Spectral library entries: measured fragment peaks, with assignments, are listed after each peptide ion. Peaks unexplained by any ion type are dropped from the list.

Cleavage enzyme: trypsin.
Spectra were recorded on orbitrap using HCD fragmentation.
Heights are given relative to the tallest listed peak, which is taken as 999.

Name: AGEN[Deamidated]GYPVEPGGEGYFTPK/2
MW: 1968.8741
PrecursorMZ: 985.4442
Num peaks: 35
102.055 181 imm. E
120.081 123 imm. F
129.066 136 b2
129.103 510 y1-H2O
136.076 698 imm. Y
147.113 142 y1
226.156 99 y2-H2O
244.095 71 GGE internal
244.167 560 y2
258.109 148 b3
284.089 111 GEN[Deamidated]-H2O internal
301.116 94 GGEG internal
302.099 125 GEN[Deamidated] internal
326.172 370 PVE internal
336.120 113 N[Deamidated]GY internal
341.147 228 EPGG internal
345.214 168 y3
359.121 79 GEN[Deamidated]G internal
398.168 85 PGGEG internal
430.159 115 b5
492.283 109 y4
561.232 225 PGGEGY internal
565.228 242 a6
593.222 92 b6
662.284 86 a7
690.280 95 b7
712.372 146 y6
955.463 81 y9
1034.492 109 y10-H2O
1052.509 999 y10
1163.539 123 y11-H2O
1181.552 228 y11
1280.619 71 y12
1359.659 68 y13-H2O
1377.675 364 y13
Probability: 98%